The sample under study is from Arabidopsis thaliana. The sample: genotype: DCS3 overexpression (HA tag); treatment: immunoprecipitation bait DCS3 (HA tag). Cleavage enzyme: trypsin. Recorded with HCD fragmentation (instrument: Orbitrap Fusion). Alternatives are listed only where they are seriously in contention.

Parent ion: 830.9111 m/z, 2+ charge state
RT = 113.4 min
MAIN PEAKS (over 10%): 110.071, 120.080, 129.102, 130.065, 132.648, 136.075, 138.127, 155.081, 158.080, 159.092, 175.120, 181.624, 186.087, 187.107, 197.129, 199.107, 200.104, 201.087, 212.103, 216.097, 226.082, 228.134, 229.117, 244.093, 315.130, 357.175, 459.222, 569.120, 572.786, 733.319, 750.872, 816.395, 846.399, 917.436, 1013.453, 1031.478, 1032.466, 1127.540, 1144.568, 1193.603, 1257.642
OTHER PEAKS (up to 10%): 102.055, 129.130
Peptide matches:
1. TPGFSGADLANLLNEAA	0.90
Molecular formula: C72H113N19O26
Calculated monoisotopic mass: 1659.8104 Da
Bonds covered: 7 of 16
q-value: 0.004
Measured neutral mass: 1659.808 Da
Order taken from the database: T1-P2, G3-D8, N14-A17
Assigned peaks: b2 = 199.107 | b8 = 733.319 | b9 = 846.399 | b10 = 917.436 | b11 = 1031.478 | b12 = 1144.568 | b13 = 1257.642 | b11-18 = 1013.453 | b12-17 = 1127.540 | a3 = 228.134 | internal SGA = 216.097 | internal GAD = 244.093 | internal NEA = 315.130 | internal LNE = 357.175 | imm(E) = 102.055 | imm(F) = 120.080